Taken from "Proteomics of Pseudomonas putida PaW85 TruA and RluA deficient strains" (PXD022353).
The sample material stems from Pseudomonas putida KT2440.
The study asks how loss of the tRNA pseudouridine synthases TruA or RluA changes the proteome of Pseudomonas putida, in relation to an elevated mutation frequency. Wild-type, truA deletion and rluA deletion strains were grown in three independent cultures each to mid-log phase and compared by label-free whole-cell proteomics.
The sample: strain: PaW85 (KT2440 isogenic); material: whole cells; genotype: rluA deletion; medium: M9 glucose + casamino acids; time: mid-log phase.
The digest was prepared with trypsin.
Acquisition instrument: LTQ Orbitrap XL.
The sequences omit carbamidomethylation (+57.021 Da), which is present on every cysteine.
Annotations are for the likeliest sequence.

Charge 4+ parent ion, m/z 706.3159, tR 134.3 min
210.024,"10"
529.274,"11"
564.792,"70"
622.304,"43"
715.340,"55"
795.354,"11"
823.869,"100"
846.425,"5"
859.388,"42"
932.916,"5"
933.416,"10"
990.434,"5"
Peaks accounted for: y9++ at 529.274, y10++ at 564.792, y11++ at 622.304, y12++ at 715.340, y13++ at 795.354, y14++ at 823.869, y15++ at 859.388, y16++ at 932.916, y17++ at 990.434, y16++ isotope at 933.416
ID: AAQDTLNEDFAGCWDAPGERDKAER
Confidence in the match: high, 90%
Modifications: only the fixed ones | Calculated mass: 2821.2362 Da | Intensity explained: 96% | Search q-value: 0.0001 | Protein match: Co-chaperone protein HscB homolog (hscB, Q88PK5) | Protein positions: 125-149 | Protein's organism: Pseudomonas putida